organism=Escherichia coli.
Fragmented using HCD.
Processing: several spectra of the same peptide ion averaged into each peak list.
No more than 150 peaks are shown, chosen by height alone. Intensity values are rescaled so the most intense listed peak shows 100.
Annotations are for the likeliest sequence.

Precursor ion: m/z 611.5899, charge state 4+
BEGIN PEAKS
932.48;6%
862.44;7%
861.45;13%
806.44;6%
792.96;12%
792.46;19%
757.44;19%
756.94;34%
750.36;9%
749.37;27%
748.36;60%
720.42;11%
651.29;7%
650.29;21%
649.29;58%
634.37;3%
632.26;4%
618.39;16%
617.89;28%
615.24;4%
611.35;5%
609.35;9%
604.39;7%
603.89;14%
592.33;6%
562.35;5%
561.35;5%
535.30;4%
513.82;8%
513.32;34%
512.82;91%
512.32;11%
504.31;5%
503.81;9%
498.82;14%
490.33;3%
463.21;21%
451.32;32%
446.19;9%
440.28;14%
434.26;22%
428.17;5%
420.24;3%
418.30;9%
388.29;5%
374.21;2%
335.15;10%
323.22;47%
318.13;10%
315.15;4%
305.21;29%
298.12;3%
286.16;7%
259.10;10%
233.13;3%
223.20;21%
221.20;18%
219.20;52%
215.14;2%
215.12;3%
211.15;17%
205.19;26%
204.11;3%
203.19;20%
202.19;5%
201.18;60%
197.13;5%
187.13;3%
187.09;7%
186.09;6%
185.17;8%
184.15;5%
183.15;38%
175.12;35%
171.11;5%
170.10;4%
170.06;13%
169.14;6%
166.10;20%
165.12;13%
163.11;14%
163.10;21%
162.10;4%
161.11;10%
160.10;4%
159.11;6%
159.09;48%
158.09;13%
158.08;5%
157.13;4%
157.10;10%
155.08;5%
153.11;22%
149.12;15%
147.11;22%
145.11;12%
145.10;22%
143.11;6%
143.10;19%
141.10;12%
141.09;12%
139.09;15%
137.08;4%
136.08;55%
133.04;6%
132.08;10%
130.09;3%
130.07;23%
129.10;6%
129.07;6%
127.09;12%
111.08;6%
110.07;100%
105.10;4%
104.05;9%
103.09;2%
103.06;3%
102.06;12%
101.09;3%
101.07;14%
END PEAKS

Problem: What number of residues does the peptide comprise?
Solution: Length: 15 residues.

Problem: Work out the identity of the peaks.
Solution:
512.82 → b4 2+
748.36 → y5
649.29 → y4
136.08 → immonium Y
159.09 → immonium W
175.12 → y1
513.32 → b4 2+ M+1
305.21 → intact tag
617.89 → b6 2+
749.37 → y5 M+1
434.26 → b1
463.21 → y3
650.29 → y4 M+1
618.39 → b6 2+ M+1
101.07 → immonium Q
861.45 → y6
158.09 → y1-NH3
102.06 → immonium E
335.15 → y2
318.13 → y2-NH3
750.36 → y5 M+2
503.81 → b4-H2O 2+
446.19 → y3-NH3
513.82 → b4 2+ M+2
651.29 → y4 M+2
862.44 → y6 M+1
592.33 → b3
133.04 → immonium C(cam)
932.48 → y7
561.35 → b5 2+
504.31 → b4-H2O 2+ M+1
137.08 → immonium Y M+1
632.26 → y4-NH3
160.10 → immonium W M+1
535.30 → b2
374.21 → internal-PIY

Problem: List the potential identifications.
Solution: [iTRAQ8plex]-ETGK[iTRAQ8plex]PIYNAIVWQC[Carbamidomethyl]R [99%]

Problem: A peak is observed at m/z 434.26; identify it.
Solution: m/z 434.26 is due to b1, that is, the first residue (E), charge 1+.